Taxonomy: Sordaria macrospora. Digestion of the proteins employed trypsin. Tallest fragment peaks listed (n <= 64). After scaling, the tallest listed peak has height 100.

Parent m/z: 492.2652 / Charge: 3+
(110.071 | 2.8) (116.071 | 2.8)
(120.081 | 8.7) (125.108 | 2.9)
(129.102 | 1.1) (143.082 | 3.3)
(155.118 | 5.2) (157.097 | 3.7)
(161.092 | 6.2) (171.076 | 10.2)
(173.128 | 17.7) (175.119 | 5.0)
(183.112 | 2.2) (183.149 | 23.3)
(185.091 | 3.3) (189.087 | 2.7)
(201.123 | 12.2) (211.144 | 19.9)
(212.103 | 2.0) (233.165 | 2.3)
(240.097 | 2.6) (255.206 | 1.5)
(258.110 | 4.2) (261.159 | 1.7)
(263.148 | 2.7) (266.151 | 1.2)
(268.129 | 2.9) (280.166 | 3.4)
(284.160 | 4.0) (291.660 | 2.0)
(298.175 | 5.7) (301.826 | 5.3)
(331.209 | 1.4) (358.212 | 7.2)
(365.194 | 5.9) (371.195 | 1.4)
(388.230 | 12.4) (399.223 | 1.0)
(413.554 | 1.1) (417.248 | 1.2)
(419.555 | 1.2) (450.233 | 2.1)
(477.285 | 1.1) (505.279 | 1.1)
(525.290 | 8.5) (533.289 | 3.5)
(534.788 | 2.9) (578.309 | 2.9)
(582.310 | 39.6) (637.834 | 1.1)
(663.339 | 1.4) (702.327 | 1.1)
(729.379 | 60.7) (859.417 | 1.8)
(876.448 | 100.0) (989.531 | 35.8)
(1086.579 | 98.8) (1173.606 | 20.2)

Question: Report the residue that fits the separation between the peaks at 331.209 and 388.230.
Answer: gap=57.021; residue=glycine (G); residue mass=57.021

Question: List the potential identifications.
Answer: LSTSPLFFGHGGVR (confidence 99%)

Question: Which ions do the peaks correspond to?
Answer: 110.071 [H immonium]; 120.081 [F immonium]; 129.102 [internal GV-CO]; 157.097 [internal GV]; 161.092 [internal ST-CO]; 171.076 [internal ST-H2O]; 173.128 [a2]; 175.119 [y1]; 183.112 [b2-H2O]; 183.149 [internal PL-CO]; 185.091 [internal SP]; 189.087 [internal ST]; 201.123 [b2]; 211.144 [internal PL]; 233.165 [internal LF-CO]; 261.159 [internal LF]; 263.148 [y5(2+)]; 280.166 [internal SPL-H2O]; 284.160 [b3-H2O]; 291.660 [y6(2+)]; 298.175 [internal SPL]; 331.209 [y3]; 358.212 [internal PLF]; 365.194 [y7(2+)]; 371.195 [b4-H2O]; 388.230 [y4]; 399.223 [internal TSPL]; 505.279 [internal PLFF]; 525.290 [y5]; 578.309 [y11-H2O(2+)]; 582.310 [y6]; 637.834 [y12(2+)]; 729.379 [y7]; 859.417 [y8-NH3]; 876.448 [y8]; 989.531 [y9]; 1086.579 [y10]; 1173.606 [y11]

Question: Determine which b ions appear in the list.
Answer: b2.

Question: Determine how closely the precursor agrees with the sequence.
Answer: m/z calculated: 492.2649. Resulting error: +0.6 ppm.

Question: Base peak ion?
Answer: m/z 876.448 = y8; the last 8 residues (FFGHGGVR), charge 1+.